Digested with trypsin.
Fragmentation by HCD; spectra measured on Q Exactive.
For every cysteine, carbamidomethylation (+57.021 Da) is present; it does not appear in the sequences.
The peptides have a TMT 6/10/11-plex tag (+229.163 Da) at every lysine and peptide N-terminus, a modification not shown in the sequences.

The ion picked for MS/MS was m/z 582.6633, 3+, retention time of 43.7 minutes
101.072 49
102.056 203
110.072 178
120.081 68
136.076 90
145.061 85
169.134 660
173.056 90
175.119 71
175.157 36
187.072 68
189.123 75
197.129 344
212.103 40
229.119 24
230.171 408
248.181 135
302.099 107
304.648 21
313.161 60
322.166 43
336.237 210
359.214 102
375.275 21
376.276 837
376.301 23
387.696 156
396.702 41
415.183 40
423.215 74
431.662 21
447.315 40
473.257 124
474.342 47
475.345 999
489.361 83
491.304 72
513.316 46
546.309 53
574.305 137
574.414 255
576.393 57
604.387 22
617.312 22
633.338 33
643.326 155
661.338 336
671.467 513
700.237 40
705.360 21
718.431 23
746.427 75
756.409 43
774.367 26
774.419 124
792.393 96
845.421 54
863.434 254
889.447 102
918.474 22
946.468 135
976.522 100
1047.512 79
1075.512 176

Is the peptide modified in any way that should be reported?
Yes, as follows: deamidation on N6.

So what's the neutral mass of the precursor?
The value is 1744.968 Da, the product of (m/z − 1.00728) and 3.

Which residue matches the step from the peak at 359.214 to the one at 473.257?
The residue mass of asparagine (N) is 114.043, which matches the gap of 114.043.

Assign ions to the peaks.
475.35	y2
376.28	y1
169.13	internal PV-28
671.47	y4
230.17	intact tag
197.13	internal PV
661.34	b4
574.41	y3
336.24	y4(2+)
102.06	imm E
1075.51	b8
643.33	b4-18
574.31	b3
946.47	b7
774.42	b5
473.26	b2
302.10	internal N[Deamidated]GE
889.45	b6
359.21	b1
173.06	internal N[Deamidated]G
145.06	internal N[Deamidated]G-28
1047.51	a8
746.43	a5
187.07	internal GE
546.31	a3
756.41	b5-18
415.18	internal LN[Deamidated]GE
633.34	a4
229.12	internal LN[Deamidated]
918.47	a7

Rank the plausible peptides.
* ENTSLN[Deamidated]GEPVVK (0.99)

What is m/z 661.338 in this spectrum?
m/z 661.338: b4, the first 4 residues (ENTS), charge 1+.

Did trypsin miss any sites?
It has none.

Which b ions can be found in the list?
b1, b2, b3, b4, b5, b6, b7 and b8.